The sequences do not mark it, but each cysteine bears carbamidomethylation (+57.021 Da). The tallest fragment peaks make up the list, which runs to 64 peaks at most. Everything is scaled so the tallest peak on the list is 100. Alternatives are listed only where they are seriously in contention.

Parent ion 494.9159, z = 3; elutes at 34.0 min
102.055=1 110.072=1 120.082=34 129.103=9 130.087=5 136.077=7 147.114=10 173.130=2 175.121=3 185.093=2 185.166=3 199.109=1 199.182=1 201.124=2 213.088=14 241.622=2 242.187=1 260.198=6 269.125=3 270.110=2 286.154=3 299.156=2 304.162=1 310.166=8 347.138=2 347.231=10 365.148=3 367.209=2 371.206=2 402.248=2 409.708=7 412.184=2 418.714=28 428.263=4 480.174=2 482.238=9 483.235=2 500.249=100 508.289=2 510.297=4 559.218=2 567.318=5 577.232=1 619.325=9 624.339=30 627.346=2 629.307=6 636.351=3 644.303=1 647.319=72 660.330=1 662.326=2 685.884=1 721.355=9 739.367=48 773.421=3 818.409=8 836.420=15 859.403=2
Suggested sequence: ERVDFPDGGYSLK
Match confidence: 0.99
PTMs: none; Elemental formula: C66H99N17O22; Calculated monoisotopic mass: 1481.7151 Da; Mass error: +7.3 ppm; Backbone bonds with an ion: 10 of 12; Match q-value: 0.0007; Measured neutral mass: 1481.726 Da; Order not shown by the fragments: E1-R2, V3-D4
Peak labels: 102.055 is a1 | 120.082 is immonium F | 129.103 is y1-18 | 130.087 is y1-17 | 136.077 is immonium Y | 147.114 is y1 | 173.130 is internal-SL-28 | 185.093 is internal-PD-28 | 201.124 is internal-SL | 213.088 is internal-PD | 241.622 is b4-18(2+) | 242.187 is y2-18 | 260.198 is y2 | 269.125 is b2-17 | 270.110 is internal-PDG | 286.154 is b2 | 304.162 is y6-17(2+) | 347.231 is y3 | 365.148 is internal-GGYS | 367.209 is b3-18 | 371.206 is internal-RVD | 409.708 is y8-18(2+) | 418.714 is y8(2+) | 482.238 is b4-18 | 483.235 is b4-18 iso1 | 500.249 is b4 | 510.297 is y4 | 567.318 is y5 | 577.232 is internal-PDGGYS | 619.325 is a5 | 624.339 is y6 | 629.307 is b5-18 | 647.319 is b5 | 721.355 is y7-18 | 739.367 is y7 | 818.409 is y8-18 | 836.420 is y8 | 859.403 is b7

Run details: Sample details: run type: standard; material: synthetic tryptic peptide pool. Peptides were fragmented with HCD and the spectra were recorded on Orbitrap Fusion ETD. Origin: chemical peptide synthesis.